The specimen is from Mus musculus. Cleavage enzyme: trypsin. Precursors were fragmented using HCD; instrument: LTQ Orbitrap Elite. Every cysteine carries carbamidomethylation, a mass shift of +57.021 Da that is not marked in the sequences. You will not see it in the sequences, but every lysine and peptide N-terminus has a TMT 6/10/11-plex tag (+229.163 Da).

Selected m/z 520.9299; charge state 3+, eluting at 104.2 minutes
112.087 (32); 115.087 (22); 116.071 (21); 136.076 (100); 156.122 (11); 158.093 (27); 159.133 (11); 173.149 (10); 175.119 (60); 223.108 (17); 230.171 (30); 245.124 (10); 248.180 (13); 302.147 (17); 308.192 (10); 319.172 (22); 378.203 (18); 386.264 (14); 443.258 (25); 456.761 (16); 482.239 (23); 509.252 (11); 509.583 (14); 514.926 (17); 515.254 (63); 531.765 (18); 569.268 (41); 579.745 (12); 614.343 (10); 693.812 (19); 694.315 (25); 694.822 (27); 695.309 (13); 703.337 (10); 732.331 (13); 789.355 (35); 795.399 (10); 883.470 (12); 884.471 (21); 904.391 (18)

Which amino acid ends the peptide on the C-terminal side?
It is arginine (R).

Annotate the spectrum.
y1 +R = 175.119; y3 +GS = 319.172; y4 +Y = 482.239; y5 +S = 569.268; y6 +Y = 732.331; y7 +G = 789.355; y8 +D = 904.391; b1 +R = 386.264; y1-NH3 = 158.093; y2-NH3 = 245.124; y3-NH3 = 302.147; y10-NH3(2+) = 579.745; b4-NH3(2+) = 378.203; b7-NH3(2+) = 531.765; prec-H2O(3+) = 514.926; prec-NH3(3+) = 515.254; imm R-NH3 = 112.087; imm Y = 136.076; cleaved tag = 230.171

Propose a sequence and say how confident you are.
RDRDGYSYGSR (prob. 99%)

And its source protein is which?
Serine/arginine-rich splicing factor 6 (Srsf6, Q3TWW8), residues 75 to 85.

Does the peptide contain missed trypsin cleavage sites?
2, namely after R1 and R3.

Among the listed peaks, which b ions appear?
b1.

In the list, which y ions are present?
y1, y3, y4, y5, y6, y7 and y8.